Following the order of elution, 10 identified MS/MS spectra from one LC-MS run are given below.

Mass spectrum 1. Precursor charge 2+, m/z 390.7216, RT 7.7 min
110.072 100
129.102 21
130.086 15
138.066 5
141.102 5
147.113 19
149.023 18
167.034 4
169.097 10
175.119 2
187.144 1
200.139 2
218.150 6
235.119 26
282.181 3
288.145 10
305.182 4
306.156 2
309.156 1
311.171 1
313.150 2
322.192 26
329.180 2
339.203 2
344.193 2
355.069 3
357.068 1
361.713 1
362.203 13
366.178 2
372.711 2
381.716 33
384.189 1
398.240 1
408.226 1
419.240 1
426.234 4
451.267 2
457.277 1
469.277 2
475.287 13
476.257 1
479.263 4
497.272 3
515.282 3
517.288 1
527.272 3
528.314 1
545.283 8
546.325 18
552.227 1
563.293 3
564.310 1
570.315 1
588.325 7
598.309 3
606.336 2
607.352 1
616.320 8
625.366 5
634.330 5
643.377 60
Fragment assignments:
mz,ion
147.113,y1 +K
218.150,y2 +A
305.182,y3 +S
362.203,y4 +G
475.287,y5 +I
546.325,y6 +A
643.377,y7 +P
322.192,y7++
235.119,b2 +HP
306.156,b3 +A
419.240,b4 +I
476.257,b5 +G
563.293,b6 +S
634.330,b7 +A
129.102,y1-H2O
130.086,y1-NH3
200.139,y2-H2O
344.193,y4-H2O
457.277,y5-H2O
528.314,y6-H2O
625.366,y7-H2O
288.145,b3-H2O
545.283,b6-H2O
616.320,b7-H2O
606.336,a7
381.716,parent-H2O++
141.102,internal-PA-CO
169.097,internal-PA
282.181,internal-PAI
329.180,internal-AIGS
339.203,internal-PAIG
426.234,internal-PAIGS
497.272,internal-PAIGSA
110.072,Imm-H
Ranked matches:
  HPAIGSAK (prob. 99%)
Theoretical neutral mass: 779.4290 Da; Precursor mass error: -0.4 ppm; Share of listed intensity explained: 85%; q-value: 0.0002; From protein: Ammonium-dependent carbamoyl phosphate synthetase (A0A0F7SR08); Protein's organism: Phaffia rhodozyma

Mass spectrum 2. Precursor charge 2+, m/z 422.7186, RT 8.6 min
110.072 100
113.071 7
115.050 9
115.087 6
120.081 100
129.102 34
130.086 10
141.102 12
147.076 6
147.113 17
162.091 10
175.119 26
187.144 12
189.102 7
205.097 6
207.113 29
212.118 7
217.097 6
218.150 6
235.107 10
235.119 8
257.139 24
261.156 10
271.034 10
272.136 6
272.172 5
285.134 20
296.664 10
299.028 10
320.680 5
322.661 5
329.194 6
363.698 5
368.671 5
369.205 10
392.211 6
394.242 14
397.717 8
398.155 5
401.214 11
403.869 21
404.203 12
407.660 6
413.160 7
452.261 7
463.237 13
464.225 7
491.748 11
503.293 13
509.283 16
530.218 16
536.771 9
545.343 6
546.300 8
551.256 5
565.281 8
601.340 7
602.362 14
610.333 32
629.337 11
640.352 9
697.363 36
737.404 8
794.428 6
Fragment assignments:
mz,ion
147.113,y1 +K
218.150,y2 +A
452.261,y4 +PH
509.283,y5 +G
610.333,y6 +T
697.363,y7 +S
235.107,b2 +FS
129.102,y1-H2O
130.086,y1-NH3
296.664,y6-H2O++
217.097,b2-H2O
207.113,a2
235.119,internal-PH
110.072,Imm-H
120.081,Imm-F
Ranked matches:
  FSTGPHAK (prob. 99%)
Theoretical neutral mass: 843.4239 Da; Precursor mass error: -1.5 ppm; Share of listed intensity explained: 47%; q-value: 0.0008; From protein: type I protein arginine methyltransferase (A0A0F7SIC6); Protein's organism: Phaffia rhodozyma

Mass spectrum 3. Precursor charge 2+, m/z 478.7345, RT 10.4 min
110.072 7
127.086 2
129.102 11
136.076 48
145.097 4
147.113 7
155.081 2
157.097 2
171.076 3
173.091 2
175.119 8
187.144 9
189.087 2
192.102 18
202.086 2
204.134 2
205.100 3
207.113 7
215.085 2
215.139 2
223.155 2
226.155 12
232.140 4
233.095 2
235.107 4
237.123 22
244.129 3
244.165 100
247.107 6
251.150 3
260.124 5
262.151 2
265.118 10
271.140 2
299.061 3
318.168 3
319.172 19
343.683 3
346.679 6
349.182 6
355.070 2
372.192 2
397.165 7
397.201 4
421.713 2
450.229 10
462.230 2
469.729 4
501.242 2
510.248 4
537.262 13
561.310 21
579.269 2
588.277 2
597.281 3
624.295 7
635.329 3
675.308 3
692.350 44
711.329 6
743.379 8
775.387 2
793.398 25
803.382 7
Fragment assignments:
mz,ion
175.119,y1 +R
232.140,y2 +G
319.172,y3 +S
561.310,y4 +K[GG]
692.350,y5 +M
346.679,y5++
793.398,y6 +T
397.201,y6++
265.118,b2 +YT
775.387,y6-H2O
247.107,b2-H2O
237.123,a2
469.729,parent-H2O++
205.100,internal-TM-CO
215.085,internal-TM-H2O
233.095,internal-TM
136.076,Imm-Y
Ranked matches:
  YTMK[GG]SGR (prob. 99%)
Theoretical neutral mass: 955.4545 Da; Precursor mass error: -0.1 ppm; Share of listed intensity explained: 42%; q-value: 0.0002; From protein: adenosylhomocysteinase (A0A0F7SM14); Protein's organism: Phaffia rhodozyma

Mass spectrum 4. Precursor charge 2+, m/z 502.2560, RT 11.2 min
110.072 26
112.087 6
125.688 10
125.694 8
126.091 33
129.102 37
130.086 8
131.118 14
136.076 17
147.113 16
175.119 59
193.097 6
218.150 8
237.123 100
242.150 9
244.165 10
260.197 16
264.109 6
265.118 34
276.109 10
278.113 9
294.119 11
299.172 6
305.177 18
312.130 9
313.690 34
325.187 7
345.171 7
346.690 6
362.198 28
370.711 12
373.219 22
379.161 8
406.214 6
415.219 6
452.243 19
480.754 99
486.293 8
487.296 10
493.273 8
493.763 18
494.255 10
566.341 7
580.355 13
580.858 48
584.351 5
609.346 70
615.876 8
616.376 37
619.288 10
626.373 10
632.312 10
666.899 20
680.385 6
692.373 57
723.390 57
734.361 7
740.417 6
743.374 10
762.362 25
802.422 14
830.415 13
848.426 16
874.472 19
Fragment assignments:
mz,ion
147.113,y1 +K
218.150,y2 +A
762.362,y8
242.150,b2 +LQ
299.172,b3 +G
129.102,y1-H2O
130.086,y1-NH3
Ranked matches:
  LQGTADAEAK (prob. 90%)
Theoretical neutral mass: 1002.4982 Da; Precursor mass error: -0.7 ppm; Share of listed intensity explained: 9%; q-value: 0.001; From protein: Succinate--CoA ligase [ADP-forming] subunit beta, mitochondrial (A0A0F7SWJ9); Protein's organism: Phaffia rhodozyma

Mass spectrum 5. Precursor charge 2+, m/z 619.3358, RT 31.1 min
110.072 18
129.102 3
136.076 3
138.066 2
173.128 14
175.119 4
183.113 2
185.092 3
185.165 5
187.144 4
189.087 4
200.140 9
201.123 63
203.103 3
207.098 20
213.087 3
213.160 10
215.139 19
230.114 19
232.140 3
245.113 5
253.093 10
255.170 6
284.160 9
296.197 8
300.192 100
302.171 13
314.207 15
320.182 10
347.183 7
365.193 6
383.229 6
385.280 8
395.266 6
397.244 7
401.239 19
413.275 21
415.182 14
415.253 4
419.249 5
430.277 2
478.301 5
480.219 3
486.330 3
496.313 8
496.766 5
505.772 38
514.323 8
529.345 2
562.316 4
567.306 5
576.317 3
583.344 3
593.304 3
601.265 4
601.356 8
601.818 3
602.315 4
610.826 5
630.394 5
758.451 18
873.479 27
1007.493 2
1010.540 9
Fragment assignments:
mz,ion
175.119,y1 +R
232.140,y2 +G
430.277,y4 +VV
529.345,y5 +V
630.394,y6 +T
758.451,y8 +GA
873.479,y9 +D
1010.540,y10 +H
505.772,y10++
562.316,y11++ +L
365.193,b3 +NLH
480.219,b4 +D
496.766,y10-H2O++
347.183,b3-H2O
200.140,a2
610.826,parent-NH3++
230.114,internal-GAT
300.192,internal-TVV
110.072,Imm-H
Ranked matches:
  NLHDGATVVVGR (prob. 99%)
Theoretical neutral mass: 1236.6575 Da; Precursor mass error: -0.4 ppm; Share of listed intensity explained: 42%; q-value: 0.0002; From protein: Aspartate-semialdehyde dehydrogenase (A0A0F7SNT6); Protein's organism: Phaffia rhodozyma

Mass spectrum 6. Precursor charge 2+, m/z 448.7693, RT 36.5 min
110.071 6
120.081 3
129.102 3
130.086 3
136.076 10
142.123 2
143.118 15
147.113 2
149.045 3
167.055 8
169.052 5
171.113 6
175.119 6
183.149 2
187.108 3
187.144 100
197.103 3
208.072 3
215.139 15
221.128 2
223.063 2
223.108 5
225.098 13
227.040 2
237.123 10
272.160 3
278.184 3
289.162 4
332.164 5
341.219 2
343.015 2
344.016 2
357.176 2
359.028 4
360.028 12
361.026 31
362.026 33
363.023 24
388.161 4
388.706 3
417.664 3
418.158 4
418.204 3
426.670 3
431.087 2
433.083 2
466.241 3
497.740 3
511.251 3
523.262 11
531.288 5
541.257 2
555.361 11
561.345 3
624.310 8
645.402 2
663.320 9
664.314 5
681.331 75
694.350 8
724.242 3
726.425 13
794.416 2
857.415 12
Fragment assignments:
mz,ion
175.119,y1 +R
555.361,y5
278.184,y5++
726.425,y7 +GN
171.113,b2 +AV
143.118,a2
Ranked matches:
  AVGNPVALR (prob. 90%)
Theoretical neutral mass: 895.5240 Da; Precursor mass error: +0.1 ppm; Share of listed intensity explained: 10%; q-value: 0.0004; From protein: Heat shock protein (A0A0F7SR66); Protein's organism: Phaffia rhodozyma

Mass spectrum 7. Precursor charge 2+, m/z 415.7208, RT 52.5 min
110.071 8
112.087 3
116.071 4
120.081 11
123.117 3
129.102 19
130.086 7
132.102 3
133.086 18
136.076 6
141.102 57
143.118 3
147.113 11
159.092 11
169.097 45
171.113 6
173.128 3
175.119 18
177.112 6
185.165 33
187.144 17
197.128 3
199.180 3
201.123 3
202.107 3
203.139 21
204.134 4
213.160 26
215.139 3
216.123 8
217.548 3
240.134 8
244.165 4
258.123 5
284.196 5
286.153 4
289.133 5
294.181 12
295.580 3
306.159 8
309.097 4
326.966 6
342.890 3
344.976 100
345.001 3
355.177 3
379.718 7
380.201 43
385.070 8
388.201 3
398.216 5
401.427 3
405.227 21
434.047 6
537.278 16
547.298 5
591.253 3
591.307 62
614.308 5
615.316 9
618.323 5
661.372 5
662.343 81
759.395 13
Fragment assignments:
mz,ion
175.119,y1 +R
306.159,y2 +M
405.227,y3 +V
591.307,y4 +W
662.343,y5 +A
759.395,y6 +P
380.201,y6++
169.097,b2 +AP
240.134,b3 +A
289.133,y2-NH3
388.201,y3-NH3
141.102,a2
258.123,internal-AW
286.153,internal-WV
355.177,internal-PAW
112.087,Imm-R-NH3
159.092,Imm-W
Ranked matches:
  APAWVMR (prob. 99%)
Theoretical neutral mass: 829.4269 Da; Precursor mass error: +0.2 ppm; Share of listed intensity explained: 46%; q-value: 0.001; From protein: Uroporphyrinogen decarboxylase (A0A0F7ST90); Protein's organism: Phaffia rhodozyma

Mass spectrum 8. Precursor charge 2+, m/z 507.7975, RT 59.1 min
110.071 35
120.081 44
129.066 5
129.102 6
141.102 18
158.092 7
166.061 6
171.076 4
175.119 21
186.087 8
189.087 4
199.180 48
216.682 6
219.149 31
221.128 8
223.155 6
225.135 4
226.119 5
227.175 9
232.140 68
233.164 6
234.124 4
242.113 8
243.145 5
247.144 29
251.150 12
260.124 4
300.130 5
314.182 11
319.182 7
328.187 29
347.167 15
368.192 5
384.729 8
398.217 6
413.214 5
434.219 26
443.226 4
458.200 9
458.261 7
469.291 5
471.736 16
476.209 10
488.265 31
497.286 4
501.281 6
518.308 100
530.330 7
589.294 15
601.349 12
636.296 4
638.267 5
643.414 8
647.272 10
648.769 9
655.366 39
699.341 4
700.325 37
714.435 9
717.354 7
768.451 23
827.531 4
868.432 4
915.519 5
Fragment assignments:
mz,ion
175.119,y1 +R
518.308,y4 +PFV
655.366,y5 +H
328.187,y5++
768.451,y6 +I
384.729,y6++
915.519,y7 +F
458.261,y7++
247.144,b2 +VF
497.286,b4 +IH
158.092,y1-NH3
501.281,y4-NH3
219.149,a2
469.291,a4
223.155,internal-IH-CO
251.150,internal-IH
398.217,internal-FIH
110.071,Imm-H
120.081,Imm-F
Ranked matches:
  VFIHPFVR (prob. 99%)
Theoretical neutral mass: 1013.5811 Da; Precursor mass error: -0.6 ppm; Share of listed intensity explained: 45%; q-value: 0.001; From protein: Mitochondrial/chloroplast ribosomal protein L6 (A0A0F7SFN6); Protein's organism: Phaffia rhodozyma

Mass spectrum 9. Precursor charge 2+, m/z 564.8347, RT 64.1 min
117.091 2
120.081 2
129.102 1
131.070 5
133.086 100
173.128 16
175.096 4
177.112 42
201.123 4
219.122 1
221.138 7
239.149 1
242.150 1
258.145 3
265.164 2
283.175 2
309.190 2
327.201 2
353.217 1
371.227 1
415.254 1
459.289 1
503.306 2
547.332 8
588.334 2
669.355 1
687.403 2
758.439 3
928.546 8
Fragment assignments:
mz,ion
459.289,y4
588.334,y5 +E
687.403,y6 +V
758.439,y7 +A
928.546,y9 +GL
201.123,b2 +TV
258.145,b3 +G
371.227,b4 +L
129.102,y1-H2O
353.217,b4-H2O
173.128,a2
Ranked matches:
  TVGLAVEQAIK (prob. 99%)
Theoretical neutral mass: 1127.6550 Da; Precursor mass error: -0.2 ppm; Share of listed intensity explained: 19%; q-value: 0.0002; From protein: Uncharacterized protein (A0A0F7SSD1); Protein's organism: Phaffia rhodozyma

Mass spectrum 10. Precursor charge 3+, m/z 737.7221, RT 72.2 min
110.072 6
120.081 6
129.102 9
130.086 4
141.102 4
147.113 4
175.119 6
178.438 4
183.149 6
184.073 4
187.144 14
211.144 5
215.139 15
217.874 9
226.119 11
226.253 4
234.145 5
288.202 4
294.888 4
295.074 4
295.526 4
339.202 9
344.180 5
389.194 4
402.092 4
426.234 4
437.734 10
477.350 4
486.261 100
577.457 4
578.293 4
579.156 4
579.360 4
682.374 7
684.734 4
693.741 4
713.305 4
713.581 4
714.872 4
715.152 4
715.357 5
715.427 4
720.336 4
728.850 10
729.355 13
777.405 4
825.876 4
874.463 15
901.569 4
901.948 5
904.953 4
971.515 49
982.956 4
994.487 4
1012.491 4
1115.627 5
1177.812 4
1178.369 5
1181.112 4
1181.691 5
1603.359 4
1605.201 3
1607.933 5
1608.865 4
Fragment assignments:
mz,ion
147.113,y1 +K
234.145,y2 +S
777.405,y8
874.463,y9 +P
437.734,y9++
971.515,y10 +P
486.261,y10++
215.139,b2 +TL
344.180,b3 +E
682.374,b6 +PQI
129.102,y1-H2O
130.086,y1-NH3
1012.491,b10-H2O
187.144,a2
183.149,internal-PL-CO
211.144,internal-PL
226.119,internal-PQ
339.202,internal-PQI
426.234,internal-PQIS
Ranked matches:
  TLEPQISSSSPLPPANSASLSK (prob. 90%)
Theoretical neutral mass: 2210.1430 Da; Precursor mass error: +0.6 ppm; Share of listed intensity explained: 57%; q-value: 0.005; From protein: Uncharacterized protein (A0A0F7SRS1); Protein's organism: Phaffia rhodozyma

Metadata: The sample was taken from Phaffia rhodozyma. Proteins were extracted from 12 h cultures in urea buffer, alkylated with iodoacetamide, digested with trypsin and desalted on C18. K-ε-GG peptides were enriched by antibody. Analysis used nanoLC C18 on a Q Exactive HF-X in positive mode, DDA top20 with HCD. Sample details: strain: CBS 6938; genotype: wild type; material: cells; time: 12 h culture; extract: K-ε-GG ubiquitin remnant peptide enrichment. The sample was digested using trypsin. Measured on Q Exactive HF-X (HCD).